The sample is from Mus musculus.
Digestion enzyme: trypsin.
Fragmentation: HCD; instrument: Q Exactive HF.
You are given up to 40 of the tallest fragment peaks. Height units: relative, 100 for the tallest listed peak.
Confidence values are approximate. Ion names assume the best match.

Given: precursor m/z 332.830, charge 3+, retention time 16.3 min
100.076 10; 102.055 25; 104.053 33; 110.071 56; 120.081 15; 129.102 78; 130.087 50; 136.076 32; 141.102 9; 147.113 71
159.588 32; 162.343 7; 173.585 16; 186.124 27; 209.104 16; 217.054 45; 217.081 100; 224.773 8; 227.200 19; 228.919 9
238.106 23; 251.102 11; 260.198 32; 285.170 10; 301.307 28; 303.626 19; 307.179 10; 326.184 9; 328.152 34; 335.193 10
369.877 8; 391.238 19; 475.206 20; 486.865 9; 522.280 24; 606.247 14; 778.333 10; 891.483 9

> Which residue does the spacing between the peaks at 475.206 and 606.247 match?
Taking the difference yields 131.041, in agreement with methionine (M), residue mass 131.040.

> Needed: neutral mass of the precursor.
In daltons, 995.468, from (m/z − 1.00728) × 3.

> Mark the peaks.
102.055 = immonium E | 104.053 = immonium M | 110.071 = immonium H | 129.102 = y1-H2O | 130.087 = y1-NH3 | 147.113 = y1 | 173.585 = b3²⁺ | 209.104 = b2 | 238.106 = b4²⁺ | 260.198 = y2 | 303.626 = b5²⁺ | 328.152 = b3-H2O | 391.238 = y3 | 475.206 = b4 | 522.280 = y4 | 606.247 = b5

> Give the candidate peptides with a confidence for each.
HAHEMMLK (0.99)

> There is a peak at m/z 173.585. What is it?
The peak at m/z 173.585 is assigned to b3²⁺, which represents the first 3 residues (HAH), charge 2+.

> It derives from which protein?
Syntaxin-binding protein 5 (Stxbp5, Q8K400), residues 1136 to 1143.

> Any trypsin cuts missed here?
No.